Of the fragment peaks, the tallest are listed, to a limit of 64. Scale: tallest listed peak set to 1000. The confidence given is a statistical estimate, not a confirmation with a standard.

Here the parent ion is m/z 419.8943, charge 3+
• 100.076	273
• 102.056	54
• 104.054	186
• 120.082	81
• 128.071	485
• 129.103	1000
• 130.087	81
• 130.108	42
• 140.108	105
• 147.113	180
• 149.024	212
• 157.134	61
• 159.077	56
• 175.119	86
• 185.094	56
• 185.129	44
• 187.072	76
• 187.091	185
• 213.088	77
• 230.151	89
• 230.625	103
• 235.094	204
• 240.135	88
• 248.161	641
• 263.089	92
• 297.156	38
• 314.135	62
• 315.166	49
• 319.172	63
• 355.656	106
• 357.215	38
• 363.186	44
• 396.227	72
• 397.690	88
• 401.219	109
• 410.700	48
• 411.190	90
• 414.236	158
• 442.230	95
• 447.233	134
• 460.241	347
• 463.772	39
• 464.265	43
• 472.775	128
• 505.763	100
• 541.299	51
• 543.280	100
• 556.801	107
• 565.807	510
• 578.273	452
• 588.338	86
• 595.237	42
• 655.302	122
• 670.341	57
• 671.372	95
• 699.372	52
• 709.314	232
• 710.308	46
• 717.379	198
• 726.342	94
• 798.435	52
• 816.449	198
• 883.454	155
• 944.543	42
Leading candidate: no peptide assigned
Precursor neutral mass: 1256.661 Da

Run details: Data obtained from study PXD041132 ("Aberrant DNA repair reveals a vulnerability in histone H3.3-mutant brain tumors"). The biological source of the sample is Homo sapiens. Sample conditions: strain: U2OS; material: cells (histone gel bands from total extract). Cleaved with trypsin. Spectra were recorded on Q Exactive HF using HCD fragmentation.